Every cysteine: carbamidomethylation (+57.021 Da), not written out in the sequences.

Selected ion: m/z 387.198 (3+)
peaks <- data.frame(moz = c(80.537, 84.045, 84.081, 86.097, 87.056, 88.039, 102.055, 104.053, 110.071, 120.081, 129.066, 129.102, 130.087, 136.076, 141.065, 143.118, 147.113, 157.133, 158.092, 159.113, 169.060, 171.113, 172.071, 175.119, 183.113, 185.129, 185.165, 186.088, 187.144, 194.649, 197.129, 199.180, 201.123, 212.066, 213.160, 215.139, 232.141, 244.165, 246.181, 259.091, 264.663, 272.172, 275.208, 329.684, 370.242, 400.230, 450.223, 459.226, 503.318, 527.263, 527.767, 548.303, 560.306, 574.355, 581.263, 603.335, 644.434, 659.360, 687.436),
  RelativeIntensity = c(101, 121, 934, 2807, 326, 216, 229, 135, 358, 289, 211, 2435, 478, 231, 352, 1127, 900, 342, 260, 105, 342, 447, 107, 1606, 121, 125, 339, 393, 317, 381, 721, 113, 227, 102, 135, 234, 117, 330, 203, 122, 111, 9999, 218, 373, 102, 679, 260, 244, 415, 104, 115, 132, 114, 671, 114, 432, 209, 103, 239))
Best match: EIEEMKPAGR (99%)
Mods: none
Chemical formula: C48H82N14O17S
Calculated mass: 1158.5703 Da
Share of listed intensity explained: 24%
Neutral mass: 1158.572 Da
Peak assignments: 84.05 (Imm-E-H2O); 84.08 (Imm-K-NH3); 86.10 (Imm-L/I); 102.06 (a1); 104.05 (Imm-M); 158.09 (y1-NH3); 175.12 (y1); 215.14 (a2); 232.14 (y2); 264.66 (y5(2+)); 400.23 (y4); 450.22 (y8-H2O(2+)); 459.23 (y8(2+)); 659.36 (y6)

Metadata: The proteins had been digested by trypsin.